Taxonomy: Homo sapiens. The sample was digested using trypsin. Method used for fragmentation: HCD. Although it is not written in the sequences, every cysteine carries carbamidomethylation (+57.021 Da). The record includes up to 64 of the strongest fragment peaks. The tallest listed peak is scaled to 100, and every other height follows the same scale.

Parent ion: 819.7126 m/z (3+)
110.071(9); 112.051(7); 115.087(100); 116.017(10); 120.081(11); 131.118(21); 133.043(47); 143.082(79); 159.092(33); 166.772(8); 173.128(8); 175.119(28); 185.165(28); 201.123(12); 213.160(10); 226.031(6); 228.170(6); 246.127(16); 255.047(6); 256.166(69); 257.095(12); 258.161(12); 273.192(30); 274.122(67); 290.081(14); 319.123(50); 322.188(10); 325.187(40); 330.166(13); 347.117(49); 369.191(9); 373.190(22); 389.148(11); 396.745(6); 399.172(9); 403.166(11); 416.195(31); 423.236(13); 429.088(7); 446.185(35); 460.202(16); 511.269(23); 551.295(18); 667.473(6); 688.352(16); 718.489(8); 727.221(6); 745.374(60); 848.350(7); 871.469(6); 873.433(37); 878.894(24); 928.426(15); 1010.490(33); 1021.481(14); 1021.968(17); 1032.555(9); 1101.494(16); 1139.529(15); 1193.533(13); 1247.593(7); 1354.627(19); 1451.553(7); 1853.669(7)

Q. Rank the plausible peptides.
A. [Carbamyl]-VICWVCELSQEHQGHQTFR - near certain, 99%

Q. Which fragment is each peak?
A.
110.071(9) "immonium H"; 112.051(7) "unknown"; 115.087(100) "a1"; 116.017(10) "unknown"; 120.081(11) "immonium F"; 131.118(21) "unknown"; 133.043(47) "immonium C(cam)"; 143.082(79) "b1"; 159.092(33) "immonium W"; 166.772(8) "unknown"; 173.128(8) "internal LS-CO"; 175.119(28) "y1"; 185.165(28) "unknown"; 201.123(12) "internal LS"; 213.160(10) "unknown"; 226.031(6) "unknown"; 228.170(6) "a2"; 246.127(16) "internal IC-CO"; 255.047(6) "unknown"; 256.166(69) "b2"; 257.095(12) "unknown"; 258.161(12) "unknown"; 273.192(30) "unknown"; 274.122(67) "internal IC"; 290.081(14) "internal CE"; 319.123(50) "internal CW-CO"; 322.188(10) "y2"; 325.187(40) "unknown"; 330.166(13) "internal ELS"; 347.117(49) "internal CW"; 369.191(9) "unknown"; 373.190(22) "y6^2"; 389.148(11) "internal VCE"; 396.745(6) "unknown"; 399.172(9) "unknown"; 403.166(11) "internal CEL"; 416.195(31) "b3"; 423.236(13) "y3"; 429.088(7) "unknown"; 446.185(35) "internal CWV"; 460.202(16) "internal ICW"; 511.269(23) "unknown"; 551.295(18) "y4"; 667.473(6) "unknown"; 688.352(16) "y5"; 718.489(8) "unknown"; 727.221(6) "unknown"; 745.374(60) "y6"; 848.350(7) "unknown"; 871.469(6) "unknown"; 873.433(37) "y7"; 878.894(24) "y14^2"; 928.426(15) "y15^2"; 1010.490(33) "y8"; 1021.481(14) "unknown"; 1021.968(17) "unknown"; 1032.555(9) "unknown"; 1101.494(16) "y17^2"; 1139.529(15) "y9"; 1193.533(13) "unknown"; 1247.593(7) "unknown"; 1354.627(19) "y11"; 1451.553(7) "unknown"; 1853.669(7) "unknown"

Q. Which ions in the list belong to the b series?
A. b1, b2 and b3.

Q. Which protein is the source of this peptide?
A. E3 ubiquitin-protein ligase TRIM22 (TRIM22, Q8IYM9), residues 114 to 132.

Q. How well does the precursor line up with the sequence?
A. The calculated value is m/z 819.7111, and the resulting error is +1.9 ppm.

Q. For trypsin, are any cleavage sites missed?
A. There are none.